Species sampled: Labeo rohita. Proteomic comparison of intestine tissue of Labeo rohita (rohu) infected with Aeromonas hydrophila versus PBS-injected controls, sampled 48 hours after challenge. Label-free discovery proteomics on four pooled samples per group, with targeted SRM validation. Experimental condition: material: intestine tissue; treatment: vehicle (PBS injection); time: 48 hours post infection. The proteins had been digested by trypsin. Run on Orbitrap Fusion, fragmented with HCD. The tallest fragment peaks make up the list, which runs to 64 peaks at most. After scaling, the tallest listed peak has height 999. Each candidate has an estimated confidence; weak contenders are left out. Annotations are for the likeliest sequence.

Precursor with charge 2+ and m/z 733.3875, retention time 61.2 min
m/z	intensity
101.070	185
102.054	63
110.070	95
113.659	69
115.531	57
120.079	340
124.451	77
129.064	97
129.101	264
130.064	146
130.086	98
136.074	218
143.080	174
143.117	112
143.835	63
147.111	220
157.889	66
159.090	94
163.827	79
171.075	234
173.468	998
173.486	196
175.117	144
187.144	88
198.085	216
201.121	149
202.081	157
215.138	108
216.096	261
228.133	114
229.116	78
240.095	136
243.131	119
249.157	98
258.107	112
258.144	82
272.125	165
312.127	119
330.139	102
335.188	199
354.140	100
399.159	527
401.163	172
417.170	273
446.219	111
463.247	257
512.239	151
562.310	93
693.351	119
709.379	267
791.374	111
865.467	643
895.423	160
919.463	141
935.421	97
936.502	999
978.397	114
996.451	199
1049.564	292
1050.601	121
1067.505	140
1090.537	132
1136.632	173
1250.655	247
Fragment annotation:
147.111: y1
335.188: y3
463.247: y4
562.310: y5
709.379: y6
865.467: y8
936.502: y9
1136.632: y11
1250.655: y12
216.096: b2
330.139: b3
417.170: b4
129.101: y1-H2O
130.086: y1-NH3
446.219: y4-NH3
198.085: b2-H2O
312.127: b3-H2O
399.159: b4-H2O
512.239: b5-H2O
129.064: AG internal
201.121: SI internal
202.081: NS internal
228.133: VQ internal
101.070: imm Q
120.079: imm F
Rank 1: [+57.0215]-GTNSIAGVFVQSTK [moderate, 70%]